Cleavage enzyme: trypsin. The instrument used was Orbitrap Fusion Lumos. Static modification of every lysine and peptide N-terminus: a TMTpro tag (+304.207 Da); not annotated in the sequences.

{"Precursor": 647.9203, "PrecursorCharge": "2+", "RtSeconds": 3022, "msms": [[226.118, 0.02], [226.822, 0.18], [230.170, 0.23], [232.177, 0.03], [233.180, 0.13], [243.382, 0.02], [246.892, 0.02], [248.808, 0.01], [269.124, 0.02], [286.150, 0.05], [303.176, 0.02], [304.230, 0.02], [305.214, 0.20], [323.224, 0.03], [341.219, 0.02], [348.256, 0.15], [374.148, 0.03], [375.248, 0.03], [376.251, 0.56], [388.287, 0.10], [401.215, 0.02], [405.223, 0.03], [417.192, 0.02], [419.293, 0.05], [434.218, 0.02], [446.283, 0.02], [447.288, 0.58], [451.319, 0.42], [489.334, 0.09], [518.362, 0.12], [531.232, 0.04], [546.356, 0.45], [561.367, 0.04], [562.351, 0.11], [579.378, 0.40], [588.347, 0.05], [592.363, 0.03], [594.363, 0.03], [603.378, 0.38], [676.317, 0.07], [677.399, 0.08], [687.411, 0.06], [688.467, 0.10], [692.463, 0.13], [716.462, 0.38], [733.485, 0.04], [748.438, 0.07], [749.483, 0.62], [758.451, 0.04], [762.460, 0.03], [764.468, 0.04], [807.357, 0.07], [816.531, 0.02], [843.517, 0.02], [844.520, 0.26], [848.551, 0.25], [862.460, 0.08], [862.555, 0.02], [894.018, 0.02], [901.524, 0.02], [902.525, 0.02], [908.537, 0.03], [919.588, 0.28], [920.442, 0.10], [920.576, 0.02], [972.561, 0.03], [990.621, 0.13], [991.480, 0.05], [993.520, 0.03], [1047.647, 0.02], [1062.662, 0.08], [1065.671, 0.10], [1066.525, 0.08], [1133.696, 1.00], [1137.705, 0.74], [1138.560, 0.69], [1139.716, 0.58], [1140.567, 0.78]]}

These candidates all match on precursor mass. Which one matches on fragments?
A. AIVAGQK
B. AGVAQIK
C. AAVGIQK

The answer is C. How many b and y ions does each candidate match? 7 for A, 7 for B and 13 for C.

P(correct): 99%
Annotation:
* 305.21 = tag ion
* 341.22 = int(AVGI)
* 348.26 = a_1
* 375.25 = y_4++
* 376.25 = b_1
* 419.29 = a_2
* 447.29 = b_2
* 451.32 = y_1
* 518.36 = a_3
* 546.36 = b_3
* 561.37 = y_2-H2O
* 562.35 = y_2-NH3
* 579.38 = y_2
* 603.38 = b_4
* 688.47 = a_5
* 692.46 = y_3
* 716.46 = b_5
* 749.48 = y_4
* 816.53 = a_6
* 844.52 = b_6
* 848.55 = y_5
* 919.59 = y_6